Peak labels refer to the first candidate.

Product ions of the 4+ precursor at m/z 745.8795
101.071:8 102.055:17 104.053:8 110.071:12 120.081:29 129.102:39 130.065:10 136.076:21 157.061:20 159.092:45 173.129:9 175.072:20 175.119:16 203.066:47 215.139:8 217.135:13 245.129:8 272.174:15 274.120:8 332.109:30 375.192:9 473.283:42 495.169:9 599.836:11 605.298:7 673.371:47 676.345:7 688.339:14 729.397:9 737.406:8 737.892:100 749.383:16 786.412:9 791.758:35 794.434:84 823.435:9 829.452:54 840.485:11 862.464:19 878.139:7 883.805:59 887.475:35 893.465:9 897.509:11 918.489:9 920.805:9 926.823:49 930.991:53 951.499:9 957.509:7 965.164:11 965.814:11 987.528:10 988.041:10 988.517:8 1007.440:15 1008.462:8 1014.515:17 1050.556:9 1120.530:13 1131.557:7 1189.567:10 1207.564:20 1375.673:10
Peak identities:
- Q immonium, 101.071
- E immonium, 102.055
- F immonium, 120.081
- Y immonium, 136.076
- W immonium, 159.092
- a2, 175.072
- y1, 175.119
- b2, 203.066
- internal SW, 274.120
- b3, 332.109
- y4, 473.283
- b4, 495.169
- y10^2+, 599.836
- y11^2+, 673.371
- y12^2+, 737.892
- y19^3+, 791.758
- y13^2+, 794.434
- y20^3+, 829.452
- y21^3+, 883.805
- y14^2+, 887.475
- y22^3+, 926.823
- y15^2+, 930.991
- y23^3+, 965.164
- y16^2+, 987.528
- b8, 1007.440
- b9, 1120.530
- b18-18^2+, 1131.557
- b10, 1207.564
Putative peptide: SDEYINRELSWLEFNQRVLDQAVR
Posterior probability: 99%
Modified residues: none | Explained intensity: 69% | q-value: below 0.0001 | Protein: Polyphosphate kinase (ppk, B2UQN5) | Position in protein: 2-25

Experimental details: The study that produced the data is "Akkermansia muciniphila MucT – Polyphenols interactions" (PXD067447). The sample analysed here came from Akkermansia muciniphila ATCC BAA-835. The sample: strain: MucT (ATCC BAA-835); material: cells; medium: basal medium; treatment: vehicle control; time: 12 h. The digestion used trypsin. The measurements used Orbitrap Exploris 480 as the mass spectrometer and HCD for fragmentation.